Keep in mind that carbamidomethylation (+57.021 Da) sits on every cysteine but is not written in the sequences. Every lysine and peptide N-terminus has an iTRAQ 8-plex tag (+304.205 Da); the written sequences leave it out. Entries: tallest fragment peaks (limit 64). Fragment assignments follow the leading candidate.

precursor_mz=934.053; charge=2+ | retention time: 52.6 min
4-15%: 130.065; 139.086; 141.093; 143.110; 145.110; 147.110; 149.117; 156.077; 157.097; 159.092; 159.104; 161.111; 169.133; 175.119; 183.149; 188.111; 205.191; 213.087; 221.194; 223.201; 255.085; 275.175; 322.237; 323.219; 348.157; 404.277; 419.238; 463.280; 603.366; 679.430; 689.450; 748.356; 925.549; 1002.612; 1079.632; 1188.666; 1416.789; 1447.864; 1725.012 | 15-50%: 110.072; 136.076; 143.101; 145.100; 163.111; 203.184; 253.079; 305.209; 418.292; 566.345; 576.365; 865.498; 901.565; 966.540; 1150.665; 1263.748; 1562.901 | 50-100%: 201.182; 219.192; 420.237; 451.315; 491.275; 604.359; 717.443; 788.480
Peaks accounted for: b1 = 420.237, y1 = 451.315, a2 = 463.280, b2 = 491.275, y2 = 566.345, a3 = 576.365, b3 = 604.359, y3 = 679.430, a4 = 689.450, b4 = 717.443, b5 = 788.480, y5 = 865.498, b6 = 901.565, parent-NH3 2+ = 925.549, y6 = 966.540, b7 = 1002.612, y7 = 1079.632, y8 = 1150.665, b9 = 1188.666, y9 = 1263.748, b11 = 1416.789, y11 = 1447.864
Assignment: N(deam)AILAITGELDK, probability 99%
Elemental formula: C69[13C]14H143N19[15N]2O26
Theoretical neutral mass: 1866.0924 Da
Backbone bonds with an ion: 10 of 11
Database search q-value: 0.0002
Residues the ladder does not order: G8-E9

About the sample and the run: Sampled organism(s): Penaeus vannamei. Conditions of this sample: material: hepatopancreas; treatment: white spot syndrome virus infection; time: 12 h post infection. Proteolysis was carried out with trypsin. Data were collected on Q Exactive HF.